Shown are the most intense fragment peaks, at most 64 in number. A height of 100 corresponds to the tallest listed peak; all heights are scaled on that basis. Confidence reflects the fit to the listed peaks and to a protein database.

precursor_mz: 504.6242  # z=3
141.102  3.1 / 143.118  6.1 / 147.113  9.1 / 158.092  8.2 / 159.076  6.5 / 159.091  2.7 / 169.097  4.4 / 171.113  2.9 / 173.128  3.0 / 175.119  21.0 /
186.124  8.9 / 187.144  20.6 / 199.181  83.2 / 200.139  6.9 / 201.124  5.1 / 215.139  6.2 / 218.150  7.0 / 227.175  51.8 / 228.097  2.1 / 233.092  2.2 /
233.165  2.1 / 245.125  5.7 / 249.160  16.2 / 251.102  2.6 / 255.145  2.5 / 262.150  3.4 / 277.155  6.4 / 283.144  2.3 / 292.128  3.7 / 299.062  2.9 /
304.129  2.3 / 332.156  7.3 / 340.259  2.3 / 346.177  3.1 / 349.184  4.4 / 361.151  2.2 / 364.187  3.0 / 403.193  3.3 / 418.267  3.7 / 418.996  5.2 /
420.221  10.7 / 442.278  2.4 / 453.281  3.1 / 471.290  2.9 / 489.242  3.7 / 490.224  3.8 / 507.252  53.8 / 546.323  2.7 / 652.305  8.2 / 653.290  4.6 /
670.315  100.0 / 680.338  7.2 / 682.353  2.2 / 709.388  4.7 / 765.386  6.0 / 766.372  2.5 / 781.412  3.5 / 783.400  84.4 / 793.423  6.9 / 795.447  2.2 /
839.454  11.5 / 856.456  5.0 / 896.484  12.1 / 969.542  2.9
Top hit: GKSAAKLFYQSIAK
Estimated confidence: 0.90
Runners-up: n/a
Modified residues: none
Molecular formula: C70H114N18O19
Calculated monoisotopic mass: 1510.8508 Da
Cleavages seen: 8 of 13
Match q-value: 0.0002
Measured neutral mass: 1510.851 Da
Order taken from the database: G1-K2, S3-K6, S11-I12
Marked peaks:
y7-NH3^2	420.22
y1	147.11
b2	186.12
y2	218.15
y2-H2O	200.14
y2-NH3	201.12
y7	856.46
y6	709.39
b2-NH3	169.10
y4	418.27
y8	969.54
y5	546.32
b3-H2O	255.15
Another precursor seems to contribute: LLIYSASSR (2+), giving y1 175.12, b2 227.18, y2 262.15, b3 340.26, y3 349.18, y5 507.25, y6 670.32, y7 783.40, y8 896.48

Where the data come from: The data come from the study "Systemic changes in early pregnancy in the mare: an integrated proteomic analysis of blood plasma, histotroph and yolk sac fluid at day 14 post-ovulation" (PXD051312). Sample species: Equus caballus. Proteins were digested with trypsin. Ion dissociation was performed by HCD.